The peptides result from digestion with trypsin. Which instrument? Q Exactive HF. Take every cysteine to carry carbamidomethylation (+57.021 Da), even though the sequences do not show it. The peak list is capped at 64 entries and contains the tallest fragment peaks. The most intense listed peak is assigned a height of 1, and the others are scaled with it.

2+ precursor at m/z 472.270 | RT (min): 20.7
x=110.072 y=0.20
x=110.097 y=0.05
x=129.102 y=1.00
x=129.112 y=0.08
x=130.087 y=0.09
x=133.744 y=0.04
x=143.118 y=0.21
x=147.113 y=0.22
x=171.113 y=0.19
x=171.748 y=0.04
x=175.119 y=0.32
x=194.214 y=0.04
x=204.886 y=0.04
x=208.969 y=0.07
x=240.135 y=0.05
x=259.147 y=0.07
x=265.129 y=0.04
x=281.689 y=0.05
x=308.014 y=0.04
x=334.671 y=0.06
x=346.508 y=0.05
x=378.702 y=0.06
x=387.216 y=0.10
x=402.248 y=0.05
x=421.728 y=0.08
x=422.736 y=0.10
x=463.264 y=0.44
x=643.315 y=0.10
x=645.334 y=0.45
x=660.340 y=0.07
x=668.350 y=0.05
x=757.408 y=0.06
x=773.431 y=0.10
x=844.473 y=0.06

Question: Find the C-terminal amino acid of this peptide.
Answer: Arginine, i.e. R.

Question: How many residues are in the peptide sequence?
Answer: A total of 8 residues.

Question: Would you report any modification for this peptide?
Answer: No, none.

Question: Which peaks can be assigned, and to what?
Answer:
mz,ion
129.11,immonium R
143.12,a2
171.11,b2
175.12,y1
378.70,y6-NH3²⁺
387.22,y6²⁺
402.25,y3
422.74,y7²⁺
463.26,p-H2O²⁺
645.33,y5
773.43,y6
844.47,y7

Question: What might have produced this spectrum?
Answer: VAKNELNR (very strong)

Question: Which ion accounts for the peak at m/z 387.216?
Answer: The peak at m/z 387.216 belongs to y6²⁺, i.e. the last 6 residues (KNELNR), charge 2+.